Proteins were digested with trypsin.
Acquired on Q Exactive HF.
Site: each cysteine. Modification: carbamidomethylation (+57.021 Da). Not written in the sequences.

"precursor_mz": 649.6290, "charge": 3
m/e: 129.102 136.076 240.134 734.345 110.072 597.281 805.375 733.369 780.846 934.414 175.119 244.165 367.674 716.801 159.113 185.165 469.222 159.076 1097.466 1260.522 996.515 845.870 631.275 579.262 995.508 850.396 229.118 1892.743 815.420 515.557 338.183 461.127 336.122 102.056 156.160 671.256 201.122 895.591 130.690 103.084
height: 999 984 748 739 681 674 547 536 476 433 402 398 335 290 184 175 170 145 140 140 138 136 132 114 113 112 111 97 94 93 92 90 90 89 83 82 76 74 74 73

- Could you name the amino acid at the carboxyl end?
  Arginine [R].

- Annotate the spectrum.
  175.12 = y1 | 338.18 = y2 | 469.22 = y3 | 597.28 = y4 | 734.35 = y5 | 367.67 = y5 2+ | 805.38 = y6 | 934.41 = y7 | 1097.47 = y8 | 716.80 = y11 2+ | 780.85 = y12 2+ | 159.08 = b2 | 850.40 = b8 | 240.13 = b3-H2O | 201.12 = internal-VE-CO | 229.12 = internal-VE | 102.06 = E immonium | 110.07 = H immonium | 136.08 = Y immonium

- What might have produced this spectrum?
  #1 ASVEKGDYYEAHQMYR: secure

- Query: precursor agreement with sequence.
  m/z (calc) = 649.6282; error = +1.2 ppm.

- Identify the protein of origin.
  Golgi to ER traffic protein 4 homolog (GET4, Q7L5D6), residues 32 to 47.

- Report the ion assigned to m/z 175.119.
  m/z 175.119 is assigned as y1, that is, the last residue (R), charge 1+.

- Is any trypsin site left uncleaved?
  The count is 1, after K5.